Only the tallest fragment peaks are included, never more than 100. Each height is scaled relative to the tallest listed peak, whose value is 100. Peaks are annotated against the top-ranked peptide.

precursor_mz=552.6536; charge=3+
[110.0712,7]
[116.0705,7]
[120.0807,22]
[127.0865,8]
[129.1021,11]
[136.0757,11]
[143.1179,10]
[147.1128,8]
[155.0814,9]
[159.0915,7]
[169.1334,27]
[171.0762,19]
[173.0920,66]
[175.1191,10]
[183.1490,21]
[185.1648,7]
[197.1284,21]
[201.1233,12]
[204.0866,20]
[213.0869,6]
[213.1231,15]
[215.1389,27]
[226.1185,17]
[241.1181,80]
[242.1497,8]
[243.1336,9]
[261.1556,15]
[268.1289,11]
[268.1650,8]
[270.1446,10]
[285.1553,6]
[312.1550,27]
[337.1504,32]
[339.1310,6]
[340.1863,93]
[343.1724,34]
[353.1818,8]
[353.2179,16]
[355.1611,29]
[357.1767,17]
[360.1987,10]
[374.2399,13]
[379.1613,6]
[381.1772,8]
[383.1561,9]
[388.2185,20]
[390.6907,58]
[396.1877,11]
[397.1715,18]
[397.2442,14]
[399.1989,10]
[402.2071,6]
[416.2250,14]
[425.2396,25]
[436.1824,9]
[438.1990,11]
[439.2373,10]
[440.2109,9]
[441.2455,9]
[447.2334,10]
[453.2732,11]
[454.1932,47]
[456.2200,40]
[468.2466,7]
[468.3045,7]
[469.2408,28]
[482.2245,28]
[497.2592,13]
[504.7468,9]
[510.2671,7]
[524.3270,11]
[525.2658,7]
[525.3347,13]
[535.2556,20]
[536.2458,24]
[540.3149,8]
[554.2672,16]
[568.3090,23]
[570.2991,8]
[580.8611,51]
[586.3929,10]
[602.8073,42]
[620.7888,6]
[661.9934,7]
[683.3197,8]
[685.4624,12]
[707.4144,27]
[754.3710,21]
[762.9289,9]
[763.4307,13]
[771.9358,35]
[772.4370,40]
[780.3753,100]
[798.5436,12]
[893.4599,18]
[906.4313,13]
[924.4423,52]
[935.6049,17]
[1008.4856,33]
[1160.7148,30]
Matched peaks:
- Imm-H, 110.0712
- y1-H2O, 129.1021
- y1, 147.1128
- a2, 215.1389
- b2, 243.1336
- y3, 261.1556
- a3, 312.1550
- y4, 374.2399
- b4-H2O, 379.1613
- b4, 397.1715
- y9^2+, 468.3045
- y11^2+, 580.8611
- y6, 586.3929
- y7, 685.4624
- y14^2+, 707.4144
- y15-H2O^2+, 762.9289
- y15-H2O^2+ isotope, 763.4307
- y15^2+, 771.9358
- y15^2+ isotope, 772.4370
- y8, 798.5436
- y9, 935.6049
- y11, 1160.7148
Peptide: IED(-18.01)GVPQHLVLVLGGK (0.85)
Modifications: dehydration on D3 | Precursor error: -1.0 ppm | Matched intensity: 21% | Backbone bonds with an ion: 11 of 15 | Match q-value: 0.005 | Protein: Collagen alpha-3(VI) chain (COL6A3, P12111) | Taxon: Homo sapiens | Precursor neutral mass: 1654.939 Da | Order not fixed by the main ion series: D3-G4, P6-Q7, L11-V12

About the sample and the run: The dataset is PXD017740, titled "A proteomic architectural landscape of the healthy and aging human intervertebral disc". Derived from Homo sapiens. The protease here was trypsin. Setup: Orbitrap Fusion Lumos, HCD.